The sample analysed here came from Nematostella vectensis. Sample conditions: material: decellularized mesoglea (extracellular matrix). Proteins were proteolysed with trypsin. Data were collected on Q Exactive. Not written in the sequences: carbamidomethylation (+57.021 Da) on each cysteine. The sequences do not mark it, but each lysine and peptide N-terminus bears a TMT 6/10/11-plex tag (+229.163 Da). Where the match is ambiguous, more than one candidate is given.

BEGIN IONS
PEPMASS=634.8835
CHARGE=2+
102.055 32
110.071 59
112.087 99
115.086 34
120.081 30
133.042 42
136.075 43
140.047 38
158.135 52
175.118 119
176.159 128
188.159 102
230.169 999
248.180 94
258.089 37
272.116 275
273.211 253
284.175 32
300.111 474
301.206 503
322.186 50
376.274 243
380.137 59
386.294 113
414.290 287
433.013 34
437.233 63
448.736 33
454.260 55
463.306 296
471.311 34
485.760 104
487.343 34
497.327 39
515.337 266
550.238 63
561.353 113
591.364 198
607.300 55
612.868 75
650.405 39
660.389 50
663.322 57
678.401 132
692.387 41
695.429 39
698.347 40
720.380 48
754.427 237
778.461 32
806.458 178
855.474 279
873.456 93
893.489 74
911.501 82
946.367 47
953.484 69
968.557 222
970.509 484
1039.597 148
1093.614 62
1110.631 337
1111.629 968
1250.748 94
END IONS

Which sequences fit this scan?
ALTYQSK - firm

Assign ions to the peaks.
[(136.075, "immonium Y"), (230.169, "intact tag"), (273.211, "a1"), (301.206, "b1"), (376.274, "y1"), (386.294, "a2"), (414.290, "b2"), (463.306, "y2"), (487.343, "a3"), (497.327, "b3-H2O"), (515.337, "b3"), (591.364, "y3"), (650.405, "a4"), (660.389, "b4-H2O"), (678.401, "b4"), (754.427, "y4"), (778.461, "a5"), (806.458, "b5"), (855.474, "y5"), (893.489, "b6"), (968.557, "y6")]